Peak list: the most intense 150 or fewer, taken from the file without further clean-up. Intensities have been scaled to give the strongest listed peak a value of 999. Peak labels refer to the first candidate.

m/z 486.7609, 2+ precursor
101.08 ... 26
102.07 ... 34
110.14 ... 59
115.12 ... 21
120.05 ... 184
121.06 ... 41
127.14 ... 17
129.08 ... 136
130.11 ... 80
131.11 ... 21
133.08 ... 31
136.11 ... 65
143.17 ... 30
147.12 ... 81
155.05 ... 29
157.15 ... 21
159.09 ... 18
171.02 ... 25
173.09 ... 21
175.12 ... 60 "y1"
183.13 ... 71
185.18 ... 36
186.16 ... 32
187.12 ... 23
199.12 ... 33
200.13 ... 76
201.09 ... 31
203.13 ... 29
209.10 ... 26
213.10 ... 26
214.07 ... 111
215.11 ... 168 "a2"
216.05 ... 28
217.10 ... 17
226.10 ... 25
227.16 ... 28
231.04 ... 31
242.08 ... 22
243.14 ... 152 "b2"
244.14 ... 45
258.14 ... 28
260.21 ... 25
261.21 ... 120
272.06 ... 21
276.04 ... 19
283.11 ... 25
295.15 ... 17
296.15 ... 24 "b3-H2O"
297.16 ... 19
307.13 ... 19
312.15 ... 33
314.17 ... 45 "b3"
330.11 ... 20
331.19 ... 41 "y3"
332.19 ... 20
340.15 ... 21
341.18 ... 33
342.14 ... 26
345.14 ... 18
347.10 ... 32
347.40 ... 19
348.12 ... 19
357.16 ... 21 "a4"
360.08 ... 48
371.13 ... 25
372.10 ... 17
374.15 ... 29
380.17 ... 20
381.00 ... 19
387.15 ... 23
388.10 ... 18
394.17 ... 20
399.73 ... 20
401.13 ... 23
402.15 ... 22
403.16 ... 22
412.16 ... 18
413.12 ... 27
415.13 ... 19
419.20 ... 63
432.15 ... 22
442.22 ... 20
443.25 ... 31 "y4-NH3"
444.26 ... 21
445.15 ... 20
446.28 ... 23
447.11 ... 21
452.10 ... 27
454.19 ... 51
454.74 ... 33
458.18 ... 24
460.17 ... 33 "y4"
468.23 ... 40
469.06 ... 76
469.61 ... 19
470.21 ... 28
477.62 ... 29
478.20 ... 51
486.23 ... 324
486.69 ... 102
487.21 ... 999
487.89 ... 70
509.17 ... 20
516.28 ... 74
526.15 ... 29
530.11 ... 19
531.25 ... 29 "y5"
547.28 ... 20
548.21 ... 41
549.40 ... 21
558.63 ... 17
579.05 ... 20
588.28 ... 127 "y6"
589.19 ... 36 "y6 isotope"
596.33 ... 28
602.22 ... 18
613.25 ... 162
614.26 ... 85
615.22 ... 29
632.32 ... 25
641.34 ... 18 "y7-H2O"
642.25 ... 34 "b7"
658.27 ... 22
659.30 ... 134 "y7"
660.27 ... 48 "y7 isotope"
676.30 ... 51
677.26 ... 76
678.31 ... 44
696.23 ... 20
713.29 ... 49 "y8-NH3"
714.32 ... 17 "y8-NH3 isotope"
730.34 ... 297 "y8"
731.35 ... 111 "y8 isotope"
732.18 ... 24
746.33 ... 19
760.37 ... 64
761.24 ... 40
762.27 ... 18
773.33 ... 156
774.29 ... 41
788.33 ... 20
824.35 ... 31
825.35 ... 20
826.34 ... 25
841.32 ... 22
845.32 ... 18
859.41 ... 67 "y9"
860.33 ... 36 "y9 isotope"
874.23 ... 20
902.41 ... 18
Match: LEAAGAEGVR
Probability: 0.99
Modified residues: none; Elemental formula: C40H69N13O15; Calculated mass: 971.5036 Da; Intensity explained: 21%; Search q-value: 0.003; Source protein: Chordin (CHRD, Q9H2X0); Residues: 658-667; Protein's organism: Homo sapiens

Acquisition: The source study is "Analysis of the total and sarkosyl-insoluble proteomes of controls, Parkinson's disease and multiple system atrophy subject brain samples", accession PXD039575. Sample from Homo sapiens. The sample: material: post-mortem brain tissue. Cleaved with trypsin. Instrument: Orbitrap Fusion Lumos (fragmentation by HCD). Expect fragment mass errors of up to 0.5 m/z.